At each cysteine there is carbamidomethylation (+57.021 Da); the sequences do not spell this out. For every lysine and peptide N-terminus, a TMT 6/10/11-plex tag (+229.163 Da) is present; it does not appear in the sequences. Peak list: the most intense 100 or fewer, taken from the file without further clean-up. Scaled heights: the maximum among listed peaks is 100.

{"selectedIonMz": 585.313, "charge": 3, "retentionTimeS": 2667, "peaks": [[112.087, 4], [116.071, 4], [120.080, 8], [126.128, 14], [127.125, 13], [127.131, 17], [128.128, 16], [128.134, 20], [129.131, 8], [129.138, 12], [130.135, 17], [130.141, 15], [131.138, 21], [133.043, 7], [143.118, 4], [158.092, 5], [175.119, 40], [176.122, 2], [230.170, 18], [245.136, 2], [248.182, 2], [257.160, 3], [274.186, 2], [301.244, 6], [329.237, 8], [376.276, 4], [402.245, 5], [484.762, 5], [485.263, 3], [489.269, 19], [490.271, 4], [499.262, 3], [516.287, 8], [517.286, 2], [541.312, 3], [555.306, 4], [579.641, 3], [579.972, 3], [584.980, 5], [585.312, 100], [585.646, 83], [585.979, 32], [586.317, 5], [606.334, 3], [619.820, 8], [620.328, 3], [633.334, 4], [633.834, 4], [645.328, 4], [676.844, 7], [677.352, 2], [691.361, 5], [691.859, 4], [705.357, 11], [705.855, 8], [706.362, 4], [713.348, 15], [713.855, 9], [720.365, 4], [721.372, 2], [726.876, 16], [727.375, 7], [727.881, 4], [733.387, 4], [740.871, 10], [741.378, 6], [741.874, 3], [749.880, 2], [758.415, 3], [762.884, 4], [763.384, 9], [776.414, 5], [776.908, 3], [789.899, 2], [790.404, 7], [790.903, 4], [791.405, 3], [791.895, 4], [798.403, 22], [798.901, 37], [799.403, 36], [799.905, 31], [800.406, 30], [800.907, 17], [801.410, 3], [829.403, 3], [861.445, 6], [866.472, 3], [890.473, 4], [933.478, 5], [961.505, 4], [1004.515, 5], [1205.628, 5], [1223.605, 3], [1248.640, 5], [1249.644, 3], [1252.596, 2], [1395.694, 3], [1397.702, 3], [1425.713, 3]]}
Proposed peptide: unknown
Observed mass: 1752.917 Da

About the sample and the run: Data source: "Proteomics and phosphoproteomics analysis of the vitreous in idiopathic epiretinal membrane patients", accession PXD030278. This one is from Homo sapiens. Conditions of this sample: material: vitreous humor. Digested with trypsin. Instrument: Orbitrap Exploris 480 (fragmentation by HCD).